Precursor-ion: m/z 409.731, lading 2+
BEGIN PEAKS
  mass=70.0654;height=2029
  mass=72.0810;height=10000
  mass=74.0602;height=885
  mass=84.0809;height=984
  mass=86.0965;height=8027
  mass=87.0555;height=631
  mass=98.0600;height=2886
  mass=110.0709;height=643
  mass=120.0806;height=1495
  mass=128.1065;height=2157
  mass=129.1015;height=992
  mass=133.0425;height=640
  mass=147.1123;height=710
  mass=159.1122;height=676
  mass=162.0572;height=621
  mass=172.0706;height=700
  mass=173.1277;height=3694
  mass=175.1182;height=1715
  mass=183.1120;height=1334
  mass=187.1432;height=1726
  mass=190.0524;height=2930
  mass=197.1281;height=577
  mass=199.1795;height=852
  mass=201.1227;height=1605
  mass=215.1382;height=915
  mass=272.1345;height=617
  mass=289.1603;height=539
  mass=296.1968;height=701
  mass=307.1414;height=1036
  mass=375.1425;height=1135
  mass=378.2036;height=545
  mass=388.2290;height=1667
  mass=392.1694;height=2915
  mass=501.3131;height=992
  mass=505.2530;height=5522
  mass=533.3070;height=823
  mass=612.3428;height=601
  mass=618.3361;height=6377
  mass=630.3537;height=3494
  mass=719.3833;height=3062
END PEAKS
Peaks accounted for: 175.1182 = y1 +R, 392.1694 = y3 +C[+57.0215]G, 505.2530 = y4 +L, 618.3361 = y5 +L, 719.3833 = y6 +T, 201.1227 = b2 +VT, 375.1425 = y3-NH3, 183.1120 = b2-H2O, 296.1968 = b3-H2O, 173.1277 = a2, 187.1432 = int TL-CO, 197.1281 = int TL-H2O, 215.1382 = int TL, 72.0810 = immonium V, 74.0602 = immonium T, 86.0965 = immonium L/I, 133.0425 = immonium C(cam)
Best match: VTLLC[+57.0215]GR
Certainty: almost certain, 99%
Modifications: carbamidomethylation on C5; Chemical formula: C34H63N11O10S; Calculated mass: 817.4480 Da; Backbone bonds with an ion: 5 of 6; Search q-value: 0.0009; Source protein: HLCS (MEDL_61781, A0A8S3V5V8); Taxon: Mytilus edulis

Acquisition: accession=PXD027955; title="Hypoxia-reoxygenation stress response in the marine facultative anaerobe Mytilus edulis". The sample was taken from Mytilus edulis. Experimental condition: material: digestive gland mitochondria; extract: phosphoprotein enrichment; treatment: hypoxia-reoxygenation (10 min anoxia, 15 min reoxygenation). The digestion used trypsin. Source instrument: Q Exactive.